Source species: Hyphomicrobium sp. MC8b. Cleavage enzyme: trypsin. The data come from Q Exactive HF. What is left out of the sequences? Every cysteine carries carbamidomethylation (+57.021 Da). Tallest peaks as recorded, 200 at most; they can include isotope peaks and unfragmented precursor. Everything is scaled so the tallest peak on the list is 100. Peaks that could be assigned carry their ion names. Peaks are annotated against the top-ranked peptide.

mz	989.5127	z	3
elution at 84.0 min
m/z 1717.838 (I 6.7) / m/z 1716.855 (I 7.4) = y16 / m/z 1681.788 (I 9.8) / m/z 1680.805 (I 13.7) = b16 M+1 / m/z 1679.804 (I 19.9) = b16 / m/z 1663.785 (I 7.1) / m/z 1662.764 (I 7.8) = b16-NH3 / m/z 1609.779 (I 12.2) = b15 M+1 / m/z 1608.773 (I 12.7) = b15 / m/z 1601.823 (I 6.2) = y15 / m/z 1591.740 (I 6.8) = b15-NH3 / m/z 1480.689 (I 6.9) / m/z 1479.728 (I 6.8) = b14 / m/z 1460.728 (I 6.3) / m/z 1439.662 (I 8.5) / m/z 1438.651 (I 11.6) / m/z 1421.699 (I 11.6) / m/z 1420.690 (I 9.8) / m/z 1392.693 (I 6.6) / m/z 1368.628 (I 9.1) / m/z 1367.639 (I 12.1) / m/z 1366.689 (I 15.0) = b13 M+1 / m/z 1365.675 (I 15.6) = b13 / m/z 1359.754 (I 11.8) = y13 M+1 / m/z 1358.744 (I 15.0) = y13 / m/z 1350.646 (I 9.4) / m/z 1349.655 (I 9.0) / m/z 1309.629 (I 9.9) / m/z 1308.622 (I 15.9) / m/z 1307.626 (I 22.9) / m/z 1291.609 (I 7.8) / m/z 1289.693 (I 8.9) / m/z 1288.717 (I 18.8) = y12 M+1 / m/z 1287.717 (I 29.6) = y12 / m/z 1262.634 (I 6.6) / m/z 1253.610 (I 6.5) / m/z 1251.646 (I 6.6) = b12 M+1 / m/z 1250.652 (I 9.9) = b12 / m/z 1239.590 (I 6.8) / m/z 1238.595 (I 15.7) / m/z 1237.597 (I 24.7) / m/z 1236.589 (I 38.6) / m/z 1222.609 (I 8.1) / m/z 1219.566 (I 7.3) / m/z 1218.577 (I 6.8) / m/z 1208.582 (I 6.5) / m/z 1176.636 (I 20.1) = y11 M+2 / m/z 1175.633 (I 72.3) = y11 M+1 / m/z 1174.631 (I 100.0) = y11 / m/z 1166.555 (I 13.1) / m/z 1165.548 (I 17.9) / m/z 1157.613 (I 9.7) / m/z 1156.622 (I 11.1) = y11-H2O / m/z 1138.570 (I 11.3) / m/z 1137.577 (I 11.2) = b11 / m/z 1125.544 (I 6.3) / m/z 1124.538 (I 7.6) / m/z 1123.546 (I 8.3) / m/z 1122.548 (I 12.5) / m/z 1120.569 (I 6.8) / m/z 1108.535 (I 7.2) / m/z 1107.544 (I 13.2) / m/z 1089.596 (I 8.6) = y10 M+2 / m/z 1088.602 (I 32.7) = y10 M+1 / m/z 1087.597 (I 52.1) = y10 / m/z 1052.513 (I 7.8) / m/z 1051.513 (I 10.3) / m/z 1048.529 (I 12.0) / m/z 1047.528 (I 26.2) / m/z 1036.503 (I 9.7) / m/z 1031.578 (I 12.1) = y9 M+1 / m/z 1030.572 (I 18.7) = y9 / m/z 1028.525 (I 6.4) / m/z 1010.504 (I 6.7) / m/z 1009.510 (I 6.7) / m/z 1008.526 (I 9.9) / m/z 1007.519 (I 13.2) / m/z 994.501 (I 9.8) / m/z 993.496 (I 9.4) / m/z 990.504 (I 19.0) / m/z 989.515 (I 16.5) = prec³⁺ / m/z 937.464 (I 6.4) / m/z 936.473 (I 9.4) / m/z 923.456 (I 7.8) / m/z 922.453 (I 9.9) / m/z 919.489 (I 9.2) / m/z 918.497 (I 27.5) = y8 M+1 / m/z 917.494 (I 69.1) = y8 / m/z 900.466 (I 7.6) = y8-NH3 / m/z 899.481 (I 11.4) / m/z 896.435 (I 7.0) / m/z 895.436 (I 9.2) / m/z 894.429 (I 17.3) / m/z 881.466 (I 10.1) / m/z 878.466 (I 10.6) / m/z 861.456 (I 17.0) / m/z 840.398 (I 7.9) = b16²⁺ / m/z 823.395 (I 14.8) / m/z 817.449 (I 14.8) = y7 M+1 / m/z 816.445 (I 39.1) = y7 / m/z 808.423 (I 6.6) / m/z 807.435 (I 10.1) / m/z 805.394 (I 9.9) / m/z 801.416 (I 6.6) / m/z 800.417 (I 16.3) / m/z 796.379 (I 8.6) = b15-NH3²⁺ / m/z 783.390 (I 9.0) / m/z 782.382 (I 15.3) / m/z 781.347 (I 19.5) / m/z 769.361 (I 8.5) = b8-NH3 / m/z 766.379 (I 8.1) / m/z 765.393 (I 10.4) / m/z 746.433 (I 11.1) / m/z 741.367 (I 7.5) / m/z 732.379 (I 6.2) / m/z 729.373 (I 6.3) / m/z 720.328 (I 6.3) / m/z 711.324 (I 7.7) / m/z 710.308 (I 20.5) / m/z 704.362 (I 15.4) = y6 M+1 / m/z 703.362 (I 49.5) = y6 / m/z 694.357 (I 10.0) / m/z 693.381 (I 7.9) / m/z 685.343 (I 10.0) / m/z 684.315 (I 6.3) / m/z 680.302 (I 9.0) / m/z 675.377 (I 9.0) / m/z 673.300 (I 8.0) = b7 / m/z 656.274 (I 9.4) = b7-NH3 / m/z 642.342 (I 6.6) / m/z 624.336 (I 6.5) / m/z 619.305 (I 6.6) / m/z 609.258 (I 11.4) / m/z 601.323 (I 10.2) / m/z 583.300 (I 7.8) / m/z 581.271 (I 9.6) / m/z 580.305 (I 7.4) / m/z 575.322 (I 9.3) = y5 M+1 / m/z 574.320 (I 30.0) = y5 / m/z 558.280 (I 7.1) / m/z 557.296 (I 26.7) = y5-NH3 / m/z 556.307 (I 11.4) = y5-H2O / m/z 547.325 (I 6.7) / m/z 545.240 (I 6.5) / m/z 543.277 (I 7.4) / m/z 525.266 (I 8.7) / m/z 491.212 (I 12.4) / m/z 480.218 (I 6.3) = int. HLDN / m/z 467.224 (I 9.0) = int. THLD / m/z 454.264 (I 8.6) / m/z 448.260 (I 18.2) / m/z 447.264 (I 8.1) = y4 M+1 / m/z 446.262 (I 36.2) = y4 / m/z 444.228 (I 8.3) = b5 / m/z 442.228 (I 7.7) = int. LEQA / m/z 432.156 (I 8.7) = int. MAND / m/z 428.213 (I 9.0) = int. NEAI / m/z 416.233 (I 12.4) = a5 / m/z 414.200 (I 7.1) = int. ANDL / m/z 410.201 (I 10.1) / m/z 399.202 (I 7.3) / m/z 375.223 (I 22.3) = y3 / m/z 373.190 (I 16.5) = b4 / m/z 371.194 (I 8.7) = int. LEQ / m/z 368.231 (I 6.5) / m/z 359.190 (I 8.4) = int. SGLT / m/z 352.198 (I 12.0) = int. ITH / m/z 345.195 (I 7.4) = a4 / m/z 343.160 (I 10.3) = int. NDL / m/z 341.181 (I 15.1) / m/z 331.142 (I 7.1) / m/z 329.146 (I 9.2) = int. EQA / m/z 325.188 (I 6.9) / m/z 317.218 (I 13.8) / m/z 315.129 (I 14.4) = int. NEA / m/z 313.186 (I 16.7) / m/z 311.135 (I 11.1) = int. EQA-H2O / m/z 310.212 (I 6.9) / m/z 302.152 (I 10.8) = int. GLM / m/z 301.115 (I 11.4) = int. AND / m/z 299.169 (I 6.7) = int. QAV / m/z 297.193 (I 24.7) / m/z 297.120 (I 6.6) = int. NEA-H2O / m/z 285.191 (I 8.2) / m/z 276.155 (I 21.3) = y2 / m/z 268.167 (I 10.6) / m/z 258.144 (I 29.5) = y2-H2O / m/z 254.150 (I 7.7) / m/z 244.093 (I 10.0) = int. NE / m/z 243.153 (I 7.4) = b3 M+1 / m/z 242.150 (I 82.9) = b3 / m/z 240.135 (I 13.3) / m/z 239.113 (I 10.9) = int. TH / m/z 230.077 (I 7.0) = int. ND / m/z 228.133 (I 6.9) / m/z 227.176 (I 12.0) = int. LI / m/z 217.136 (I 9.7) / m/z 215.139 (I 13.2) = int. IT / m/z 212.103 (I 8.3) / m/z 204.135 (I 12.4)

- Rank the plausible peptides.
  AGLMANDLITHLDNEAISGLTLEQAVEK
Match confidence: confident, 99%

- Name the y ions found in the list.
  y2, y3, y4, y5, y6, y7, y8, y9, y10, y11, y12, y13, y15 and y16.

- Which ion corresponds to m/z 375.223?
  You are looking at y3 at m/z 375.223, which corresponds to the last 3 residues (VEK), charge 1+.